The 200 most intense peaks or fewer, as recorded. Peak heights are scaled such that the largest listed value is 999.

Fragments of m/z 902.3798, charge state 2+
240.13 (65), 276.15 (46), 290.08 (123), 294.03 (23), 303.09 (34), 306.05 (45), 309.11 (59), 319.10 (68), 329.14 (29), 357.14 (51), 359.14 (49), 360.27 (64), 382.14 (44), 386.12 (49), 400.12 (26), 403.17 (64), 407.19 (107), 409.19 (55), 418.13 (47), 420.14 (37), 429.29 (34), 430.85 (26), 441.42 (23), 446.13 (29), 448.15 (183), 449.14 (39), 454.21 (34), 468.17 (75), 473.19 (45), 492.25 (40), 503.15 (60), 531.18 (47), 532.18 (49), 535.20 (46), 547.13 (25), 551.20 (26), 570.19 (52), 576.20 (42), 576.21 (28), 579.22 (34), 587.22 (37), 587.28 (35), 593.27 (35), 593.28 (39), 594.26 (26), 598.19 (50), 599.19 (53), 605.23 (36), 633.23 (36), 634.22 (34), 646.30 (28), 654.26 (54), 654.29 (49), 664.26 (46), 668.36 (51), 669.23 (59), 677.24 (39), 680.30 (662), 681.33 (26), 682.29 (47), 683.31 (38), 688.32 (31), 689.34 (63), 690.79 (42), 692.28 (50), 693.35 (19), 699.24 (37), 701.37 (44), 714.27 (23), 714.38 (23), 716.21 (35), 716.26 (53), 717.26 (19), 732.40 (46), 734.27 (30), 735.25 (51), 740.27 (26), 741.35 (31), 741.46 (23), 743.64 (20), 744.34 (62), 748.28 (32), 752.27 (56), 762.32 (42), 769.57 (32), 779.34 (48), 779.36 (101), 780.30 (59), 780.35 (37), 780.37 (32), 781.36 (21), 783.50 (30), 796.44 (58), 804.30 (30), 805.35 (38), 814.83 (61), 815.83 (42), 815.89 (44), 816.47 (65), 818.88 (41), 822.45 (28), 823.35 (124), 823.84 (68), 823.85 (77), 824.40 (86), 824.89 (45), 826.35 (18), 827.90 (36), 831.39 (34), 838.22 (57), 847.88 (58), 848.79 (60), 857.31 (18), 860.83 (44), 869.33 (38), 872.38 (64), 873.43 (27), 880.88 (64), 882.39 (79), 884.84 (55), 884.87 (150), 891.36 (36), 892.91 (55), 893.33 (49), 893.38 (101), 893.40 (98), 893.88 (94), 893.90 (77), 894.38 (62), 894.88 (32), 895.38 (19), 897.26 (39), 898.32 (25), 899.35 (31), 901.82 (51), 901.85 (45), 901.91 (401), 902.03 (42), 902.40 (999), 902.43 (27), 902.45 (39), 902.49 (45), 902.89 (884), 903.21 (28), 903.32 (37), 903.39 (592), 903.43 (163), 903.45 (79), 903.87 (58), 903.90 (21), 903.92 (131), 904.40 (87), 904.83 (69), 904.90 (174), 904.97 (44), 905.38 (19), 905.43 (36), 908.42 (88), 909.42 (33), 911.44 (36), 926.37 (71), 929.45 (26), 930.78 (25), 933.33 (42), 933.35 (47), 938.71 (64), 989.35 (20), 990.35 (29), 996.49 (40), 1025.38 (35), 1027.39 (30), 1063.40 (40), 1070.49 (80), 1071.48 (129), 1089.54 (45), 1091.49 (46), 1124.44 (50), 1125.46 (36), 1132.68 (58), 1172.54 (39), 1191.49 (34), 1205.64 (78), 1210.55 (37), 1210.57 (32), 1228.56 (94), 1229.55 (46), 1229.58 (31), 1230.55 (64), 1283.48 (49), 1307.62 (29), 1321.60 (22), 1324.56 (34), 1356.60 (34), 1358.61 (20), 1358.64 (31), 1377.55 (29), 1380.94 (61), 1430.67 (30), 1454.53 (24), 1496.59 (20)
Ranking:
#1 GTC(+57.02)EQGTYQVSWMEK (99%)
Chemical formula: C76H114N20O27S2 | Calculated monoisotopic mass: 1802.7604 Da | Precursor mass error: -8.5 ppm | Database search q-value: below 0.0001 | Measured neutral mass: 1802.745 Da | Residues the ladder does not order: G1-T2, E14-K15
Interpreted peaks: y2 = 276.15, b3 = 319.10, y3 = 407.19, C(+57.02)EQ internal = 418.13, b4 = 448.15, y7(2+) = 454.21, b5 = 576.20, y4 = 593.28, a6 = 605.23, b6 = 633.23, y5 = 680.30, b7-18 = 716.26, b7-18+i = 717.26, b7 = 734.27, y6 = 779.36, y6+i = 780.37, y13-17(2+) = 814.83, y13(2+) = 823.35, y13(2+)+i = 823.85, p-18(2+) = 893.38, p-18(2+)+i = 893.88, p-18(2+)+2i = 894.38, p-18(2+)+3i = 894.88, b9 = 1025.38, y8 = 1070.49, b10 = 1124.44, y10-18 = 1210.55, y10 = 1228.56, y11 = 1356.60

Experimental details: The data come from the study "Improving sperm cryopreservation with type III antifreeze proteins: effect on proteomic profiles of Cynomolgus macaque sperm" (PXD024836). The sample: organism: Macaca fascicularis; material: sperm. The sample was digested using trypsin. Recorded on timsTOF Pro.